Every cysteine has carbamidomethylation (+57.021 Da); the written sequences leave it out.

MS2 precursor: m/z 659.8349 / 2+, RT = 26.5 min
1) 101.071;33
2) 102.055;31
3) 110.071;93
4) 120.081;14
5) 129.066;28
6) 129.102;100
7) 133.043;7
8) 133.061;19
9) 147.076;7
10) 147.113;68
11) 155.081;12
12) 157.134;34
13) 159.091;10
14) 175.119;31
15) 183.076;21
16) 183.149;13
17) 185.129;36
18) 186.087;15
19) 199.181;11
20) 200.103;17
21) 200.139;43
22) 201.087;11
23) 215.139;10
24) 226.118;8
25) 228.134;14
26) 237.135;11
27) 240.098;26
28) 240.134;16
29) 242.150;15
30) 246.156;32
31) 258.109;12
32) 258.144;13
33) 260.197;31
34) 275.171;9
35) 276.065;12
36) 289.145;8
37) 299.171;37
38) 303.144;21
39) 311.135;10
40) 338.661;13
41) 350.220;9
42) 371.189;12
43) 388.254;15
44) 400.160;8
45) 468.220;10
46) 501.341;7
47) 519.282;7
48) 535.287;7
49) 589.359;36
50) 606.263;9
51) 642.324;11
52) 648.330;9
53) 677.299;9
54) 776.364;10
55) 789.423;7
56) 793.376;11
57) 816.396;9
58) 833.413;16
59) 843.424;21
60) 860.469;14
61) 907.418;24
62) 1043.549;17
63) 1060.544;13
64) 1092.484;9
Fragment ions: 147.113 is y1 +K | 275.171 is y2 +Q | 388.254 is y3 +L | 535.287 is y4 +M[Oxidation] | 793.376 is y6 +EE | 907.418 is y7 +N | 185.129 is b2 +LA | 299.171 is b3 +N | 129.102 is y1-H2O | 258.144 is y2-NH3 | 843.424 is y7-CH4SO | 157.134 is a2 | 101.071 is immonium Q | 102.055 is immonium E
Likeliest peptide: LANINEEM[Oxidation]LQK (0.99)
Share of listed intensity explained: 35% | Bonds covered: 8 of 10 | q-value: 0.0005 | Protein match: Arginine--tRNA ligase, cytoplasmic (RARS1, A0A8C0Q2E6) | Position in protein: 547-557 | Protein's organism: Canis lupus | Stretches of unproven order: L1-A2

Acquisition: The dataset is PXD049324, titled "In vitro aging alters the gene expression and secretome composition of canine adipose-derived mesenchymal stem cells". Organism: Canis lupus familiaris. Conditions of this sample: strain: adipose-derived mesenchymal stem cells; material: secretome (conditioned culture medium); health: healthy donor; medium: serum-free DMEM low glucose, 48 h; extract: TCA/deoxycholate protein precipitation, trypsin digest. Protein cleavage by trypsin. These spectra were measured on Q Exactive Plus.